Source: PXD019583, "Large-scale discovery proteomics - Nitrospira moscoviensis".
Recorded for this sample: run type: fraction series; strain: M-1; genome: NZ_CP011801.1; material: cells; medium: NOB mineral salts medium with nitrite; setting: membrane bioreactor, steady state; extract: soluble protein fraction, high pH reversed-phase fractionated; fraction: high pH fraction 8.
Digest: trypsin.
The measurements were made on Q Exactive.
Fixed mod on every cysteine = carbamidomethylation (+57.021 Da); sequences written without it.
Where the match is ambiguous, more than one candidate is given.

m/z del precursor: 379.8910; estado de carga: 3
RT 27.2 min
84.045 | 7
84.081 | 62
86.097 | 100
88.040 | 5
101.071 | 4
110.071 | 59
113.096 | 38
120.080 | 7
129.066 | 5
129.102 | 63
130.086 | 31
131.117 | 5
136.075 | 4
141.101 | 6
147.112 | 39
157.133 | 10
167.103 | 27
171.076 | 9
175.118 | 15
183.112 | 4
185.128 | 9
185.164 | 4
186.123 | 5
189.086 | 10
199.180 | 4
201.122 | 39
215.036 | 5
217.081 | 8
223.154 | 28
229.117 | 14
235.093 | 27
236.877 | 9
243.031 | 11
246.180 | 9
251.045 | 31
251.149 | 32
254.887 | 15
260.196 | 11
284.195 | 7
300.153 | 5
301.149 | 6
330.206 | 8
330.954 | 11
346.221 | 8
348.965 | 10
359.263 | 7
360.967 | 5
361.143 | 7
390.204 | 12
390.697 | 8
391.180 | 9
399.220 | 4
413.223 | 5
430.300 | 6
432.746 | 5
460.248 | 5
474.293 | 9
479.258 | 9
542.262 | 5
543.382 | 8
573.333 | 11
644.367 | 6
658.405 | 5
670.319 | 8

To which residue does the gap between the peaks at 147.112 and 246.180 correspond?
The two peaks differ by 99.068; this matches valine (V), residue mass 99.068.

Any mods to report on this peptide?
Nope.

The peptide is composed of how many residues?
It contains 10 residues.

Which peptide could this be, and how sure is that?
HLLDGKDIVK (0.99)

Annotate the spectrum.
immonium K-17 (84.081), immonium L/I (86.097), immonium D (88.040), immonium H (110.071), y1-18 (129.102), y1-17 (130.086), y1 (147.112), a2 (223.154), y2 (246.180), b2 (251.149), internal DGK (301.149), y6^2 (330.206), b3-18 (346.221), y3 (359.263), b7^2 (390.204), internal LLDG (399.220), y4 (474.293), b4 (479.258)

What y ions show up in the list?
y1, y2, y3, y4 and y6.

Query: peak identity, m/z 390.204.
The peak at m/z 390.204 belongs to b7^2, i.e. the first 7 residues (HLLDGKD), charge 2+.

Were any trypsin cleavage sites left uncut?
Number missed: 1, directly after K6.